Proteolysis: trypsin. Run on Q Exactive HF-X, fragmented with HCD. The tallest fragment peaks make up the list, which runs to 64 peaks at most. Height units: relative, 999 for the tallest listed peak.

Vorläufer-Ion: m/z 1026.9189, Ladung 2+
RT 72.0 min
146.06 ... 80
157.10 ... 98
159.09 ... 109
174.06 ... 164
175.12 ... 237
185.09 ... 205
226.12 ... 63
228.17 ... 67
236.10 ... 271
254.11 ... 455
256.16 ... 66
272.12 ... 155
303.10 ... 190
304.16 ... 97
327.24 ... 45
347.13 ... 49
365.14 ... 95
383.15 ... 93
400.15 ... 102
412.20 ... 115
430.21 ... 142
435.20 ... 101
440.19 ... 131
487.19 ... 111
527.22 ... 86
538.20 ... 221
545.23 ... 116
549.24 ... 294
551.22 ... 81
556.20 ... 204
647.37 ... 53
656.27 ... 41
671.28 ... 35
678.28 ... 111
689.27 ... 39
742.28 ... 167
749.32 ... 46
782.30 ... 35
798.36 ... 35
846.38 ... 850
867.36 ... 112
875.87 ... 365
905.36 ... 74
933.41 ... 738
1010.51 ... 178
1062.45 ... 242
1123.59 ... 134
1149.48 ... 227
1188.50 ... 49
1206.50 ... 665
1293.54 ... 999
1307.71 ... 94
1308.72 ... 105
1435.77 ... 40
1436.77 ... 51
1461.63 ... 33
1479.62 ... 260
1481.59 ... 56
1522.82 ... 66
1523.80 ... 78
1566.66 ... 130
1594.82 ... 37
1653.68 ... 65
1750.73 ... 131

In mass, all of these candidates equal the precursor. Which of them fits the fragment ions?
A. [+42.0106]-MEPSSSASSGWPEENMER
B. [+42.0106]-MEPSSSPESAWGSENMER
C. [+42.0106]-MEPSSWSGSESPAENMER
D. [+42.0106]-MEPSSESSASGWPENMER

Best fit: C

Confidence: 99%
Peak labels: y12 1293.54, y7 846.38, y8 933.41, y11 1206.50, internal PSS-H2O 254.11, y16²⁺ 875.87, y4 549.24, y13 1479.62, y9 1062.45, y1 175.12, y10 1149.48, internal PS 185.09, b5-H2O 556.20, b2 303.10, b6-H2O 742.28, b1 174.06, internal PSS 272.12, y16 1750.73, y14 1566.66, internal PSSWS 545.23, y16-NH3²⁺ 867.36, b4 487.19, y5 678.28, Imm-W 159.09, b3 400.15, y3 435.20, internal PS-CO 157.10, y2 304.16, a1 146.06, y15 1653.68, y11-H2O 1188.50, y6 749.32